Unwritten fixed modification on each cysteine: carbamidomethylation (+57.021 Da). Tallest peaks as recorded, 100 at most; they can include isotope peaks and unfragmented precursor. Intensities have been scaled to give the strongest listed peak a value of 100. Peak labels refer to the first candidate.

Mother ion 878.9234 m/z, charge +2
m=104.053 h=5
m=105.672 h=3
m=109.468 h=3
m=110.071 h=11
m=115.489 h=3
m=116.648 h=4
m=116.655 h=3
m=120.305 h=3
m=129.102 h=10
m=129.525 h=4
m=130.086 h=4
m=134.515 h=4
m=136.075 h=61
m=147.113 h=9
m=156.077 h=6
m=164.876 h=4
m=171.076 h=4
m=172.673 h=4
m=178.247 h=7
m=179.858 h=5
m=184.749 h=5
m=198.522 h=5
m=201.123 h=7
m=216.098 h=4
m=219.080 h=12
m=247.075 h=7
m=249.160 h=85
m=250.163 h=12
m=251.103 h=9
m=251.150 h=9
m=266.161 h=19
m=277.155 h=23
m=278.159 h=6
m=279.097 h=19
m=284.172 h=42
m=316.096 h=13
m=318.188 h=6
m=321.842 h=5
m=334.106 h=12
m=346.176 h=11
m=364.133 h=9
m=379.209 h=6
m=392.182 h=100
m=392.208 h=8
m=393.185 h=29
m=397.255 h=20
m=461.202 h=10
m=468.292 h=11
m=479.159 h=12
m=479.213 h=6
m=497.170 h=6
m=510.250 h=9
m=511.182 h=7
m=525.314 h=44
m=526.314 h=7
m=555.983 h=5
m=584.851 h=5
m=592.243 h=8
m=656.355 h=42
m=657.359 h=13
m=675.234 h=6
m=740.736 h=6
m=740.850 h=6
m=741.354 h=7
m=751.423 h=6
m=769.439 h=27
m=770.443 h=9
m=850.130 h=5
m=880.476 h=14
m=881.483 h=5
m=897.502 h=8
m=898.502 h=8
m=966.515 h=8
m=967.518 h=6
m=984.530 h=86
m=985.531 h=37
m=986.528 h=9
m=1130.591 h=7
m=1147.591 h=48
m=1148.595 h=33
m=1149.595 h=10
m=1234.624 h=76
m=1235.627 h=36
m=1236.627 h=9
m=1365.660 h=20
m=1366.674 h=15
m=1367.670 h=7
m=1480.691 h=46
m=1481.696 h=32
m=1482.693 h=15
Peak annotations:
m/z 104.053: immonium M
m/z 110.071: immonium H
m/z 129.102: y1-18
m/z 130.086: y1-17
m/z 136.075: immonium Y
m/z 147.113: y1
m/z 216.098: int(SQ)
m/z 219.080: int(MS)
m/z 247.075: int(DM)
m/z 249.160: a2
m/z 250.163: a2 13C
m/z 251.103: int(SY)
m/z 251.150: int(LH)
m/z 266.161: y2-18
m/z 277.155: b2
m/z 278.159: b2 13C
m/z 279.097: int(YD)
m/z 284.172: y2
m/z 316.096: int(DMS-18)
m/z 334.106: int(DMS)
m/z 379.209: int(GALH)
m/z 392.182: b3
m/z 393.185: b3 13C
m/z 397.255: y3
m/z 468.292: y4
m/z 497.170: int(YDMS)
m/z 525.314: y5
m/z 526.314: y5 13C
m/z 592.243: b5-18
m/z 656.355: y6
m/z 657.359: y6 13C
m/z 740.850: y13(2+)
m/z 741.354: y13(2+) 13C
m/z 769.439: y7
m/z 770.443: y7 13C
m/z 897.502: y8
m/z 898.502: y8 13C
m/z 966.515: y9-18
m/z 967.518: y9-18 13C
m/z 984.530: y9
m/z 985.531: y9 13C
m/z 986.528: y9 13C2
m/z 1147.591: y10
m/z 1148.595: y10 13C
m/z 1149.595: y10 13C2
m/z 1234.624: y11
m/z 1235.627: y11 13C
m/z 1236.627: y11 13C2
m/z 1365.660: y12
m/z 1366.674: y12 13C
m/z 1367.670: y12 13C2
m/z 1480.691: y13
m/z 1481.696: y13 13C
m/z 1482.693: y13 13C2
Proposed sequence: LYDMSYSQLMGALHK, very strong, 99%
Molecular formula: C78H121N19O23S2
Mass error: -0.1 ppm
Precursor neutral mass: 1755.832 Da
Residues whose order the peaks leave open: L1-Y2

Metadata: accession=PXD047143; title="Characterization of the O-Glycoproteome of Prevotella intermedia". Derived from Prevotella intermedia ATCC 25611 = DSM 20706. Conditions of this sample: strain: ATCC 25611. Protease for the digest: trypsin. Instrument = Orbitrap Fusion Lumos.